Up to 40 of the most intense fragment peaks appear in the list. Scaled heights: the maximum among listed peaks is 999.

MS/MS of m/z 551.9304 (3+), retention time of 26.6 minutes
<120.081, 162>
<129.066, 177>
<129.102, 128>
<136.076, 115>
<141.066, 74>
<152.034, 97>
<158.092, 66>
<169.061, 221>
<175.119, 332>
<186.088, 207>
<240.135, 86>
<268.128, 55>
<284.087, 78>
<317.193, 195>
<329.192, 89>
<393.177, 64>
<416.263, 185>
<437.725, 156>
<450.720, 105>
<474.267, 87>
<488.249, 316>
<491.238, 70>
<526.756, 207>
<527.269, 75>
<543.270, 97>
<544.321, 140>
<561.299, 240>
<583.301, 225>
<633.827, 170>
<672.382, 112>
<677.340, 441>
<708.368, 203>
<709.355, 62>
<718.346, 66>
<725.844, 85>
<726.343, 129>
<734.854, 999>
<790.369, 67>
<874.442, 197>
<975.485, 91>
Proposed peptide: GQDSTIAASEQQVAAR with a sodium ion in place of a proton (+21.982 Da); the site is not settled
Estimated confidence: 90%
Protein: Versican core protein (VCAN, P13611)
Taxon: Homo sapiens
Assignments:
175.12: y1
317.19: y3
416.26: y4
544.32: y5
672.38: y6
491.24: y9^2+
526.76: y10^2+
583.30: y11^2+
633.83: y12^2+
677.34: y13^2+
734.85: y14^2+
186.09: b2
725.84: y14-H2O^2+
790.37: y15-NH3^2+
169.06: b2-NH3
284.09: b3-NH3
726.34: b8-H2O
158.09: a2

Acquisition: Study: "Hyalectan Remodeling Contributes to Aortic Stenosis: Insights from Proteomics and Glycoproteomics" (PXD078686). Species: Homo sapiens. enzyme=trypsin. Fragmentation was carried out by HCD, with Q Exactive HF as the instrument.